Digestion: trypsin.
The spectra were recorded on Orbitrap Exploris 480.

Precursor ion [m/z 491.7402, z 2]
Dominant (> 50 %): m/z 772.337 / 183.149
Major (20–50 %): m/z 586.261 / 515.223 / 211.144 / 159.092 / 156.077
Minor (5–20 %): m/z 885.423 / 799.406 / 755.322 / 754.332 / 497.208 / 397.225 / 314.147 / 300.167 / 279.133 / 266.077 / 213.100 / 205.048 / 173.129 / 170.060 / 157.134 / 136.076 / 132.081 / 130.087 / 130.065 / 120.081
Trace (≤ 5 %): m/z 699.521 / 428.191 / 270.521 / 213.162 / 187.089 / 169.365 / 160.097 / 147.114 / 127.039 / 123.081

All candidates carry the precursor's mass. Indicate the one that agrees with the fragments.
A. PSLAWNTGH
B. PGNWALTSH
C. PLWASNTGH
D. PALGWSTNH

The answer is C, PLWASNTGH.

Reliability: 99%
Annotated peaks:
156.077: y1
213.100: y2
314.147: y3
428.191: y4
515.223: y5
586.261: y6
772.337: y7
885.423: y8
211.144: b2
397.225: b3
497.208: y5-H2O
754.332: y7-H2O
755.322: y7-NH3
183.149: a2
159.092: immonium W
160.097: immonium W M+1